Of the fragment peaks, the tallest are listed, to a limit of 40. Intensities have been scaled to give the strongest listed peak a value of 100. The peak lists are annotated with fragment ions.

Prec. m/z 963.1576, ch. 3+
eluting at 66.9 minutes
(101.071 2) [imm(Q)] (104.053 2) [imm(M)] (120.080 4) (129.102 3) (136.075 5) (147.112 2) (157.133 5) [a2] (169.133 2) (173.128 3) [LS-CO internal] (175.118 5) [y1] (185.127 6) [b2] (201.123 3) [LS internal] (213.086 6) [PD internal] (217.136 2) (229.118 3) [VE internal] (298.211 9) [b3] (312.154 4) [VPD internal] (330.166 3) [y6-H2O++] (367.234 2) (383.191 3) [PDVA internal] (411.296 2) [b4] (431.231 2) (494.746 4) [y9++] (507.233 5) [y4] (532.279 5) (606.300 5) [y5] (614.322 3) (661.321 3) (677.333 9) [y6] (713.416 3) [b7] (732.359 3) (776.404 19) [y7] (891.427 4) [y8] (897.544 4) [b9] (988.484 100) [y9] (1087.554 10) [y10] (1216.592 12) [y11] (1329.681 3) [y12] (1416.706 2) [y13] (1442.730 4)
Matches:
  ALLLSQSLAEGC(cam)VESLEVPDVAVSNMR	99%
Modified residues: carbamidomethylation on C12; Formula: C122H207N33O43S2; Error: +1.5 ppm; Backbone bonds with an ion: 16 of 26; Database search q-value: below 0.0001; From protein: Titin (Ttn, A2ASS6); Position in protein: 3925-3951; Measured neutral mass: 2886.451 Da; Residues the ladder does not order: A1-L2, S5-S7, L8-A9, E10-E14, S24-M26

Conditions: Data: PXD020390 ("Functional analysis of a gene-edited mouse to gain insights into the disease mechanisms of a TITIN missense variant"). Species of origin: Mus musculus. Sample conditions: material: heart. Proteins were subjected to digestion with trypsin. Note that the instrument was Q Exactive.